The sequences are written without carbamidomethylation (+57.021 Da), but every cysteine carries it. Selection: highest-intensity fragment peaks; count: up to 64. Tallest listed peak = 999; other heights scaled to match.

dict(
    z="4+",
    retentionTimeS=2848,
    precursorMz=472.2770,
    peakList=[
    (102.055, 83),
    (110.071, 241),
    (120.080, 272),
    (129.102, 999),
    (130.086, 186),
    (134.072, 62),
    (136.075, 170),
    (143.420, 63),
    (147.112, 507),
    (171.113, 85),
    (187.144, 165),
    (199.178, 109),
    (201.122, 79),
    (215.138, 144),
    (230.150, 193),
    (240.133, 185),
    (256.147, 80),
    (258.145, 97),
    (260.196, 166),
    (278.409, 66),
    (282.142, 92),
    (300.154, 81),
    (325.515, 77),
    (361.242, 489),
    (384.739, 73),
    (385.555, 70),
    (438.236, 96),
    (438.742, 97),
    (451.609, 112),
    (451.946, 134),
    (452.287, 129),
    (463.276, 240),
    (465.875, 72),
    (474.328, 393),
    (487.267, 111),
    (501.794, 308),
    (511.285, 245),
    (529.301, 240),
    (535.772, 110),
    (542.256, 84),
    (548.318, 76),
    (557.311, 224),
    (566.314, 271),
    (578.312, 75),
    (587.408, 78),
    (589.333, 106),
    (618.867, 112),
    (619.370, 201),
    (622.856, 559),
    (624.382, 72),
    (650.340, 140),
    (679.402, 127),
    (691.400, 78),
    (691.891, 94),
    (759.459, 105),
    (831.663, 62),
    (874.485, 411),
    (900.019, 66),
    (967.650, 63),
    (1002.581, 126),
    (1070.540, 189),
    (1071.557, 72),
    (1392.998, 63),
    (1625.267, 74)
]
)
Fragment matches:
ion	m/z
imm(E)	102.055
y1-H2O	129.102
y1-NH3	130.086
y1	147.112
internal-TI-CO	187.144
internal-TI	215.138
b2	230.150
internal-EK-H2O	240.133
b5-H2O++	256.147
internal-EK	258.145
y2	260.196
internal-PTT-H2O	282.142
internal-PTT	300.154
y3	361.242
y4	474.328
y9++	501.794
b5-H2O	511.285
b5	529.301
y10-H2O++	557.311
y10++	566.314
y5	587.408
y11++	622.856
b12++	650.340
y12++	679.402
y7	759.459
y8	874.485
y9	1002.581
Sequence: TKPTTIIEKN(deam)GDILTLK
P(correct): 0.99
Modified residues: deamidation on N10; Elemental formula: C84H148N20O28; Precursor error: +0.9 ppm; Share of listed intensity explained: 63%; Bonds covered: 12 of 16; Protein: Fatty acid-binding protein, heart (FABP3, P05413); Species: Homo sapiens; Neutral mass: 1885.079 Da; Order not fixed by the main ion series: T1-K2, P3-T5, G11-D12

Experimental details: organism=Homo sapiens. Peptide fragmentation: HCD.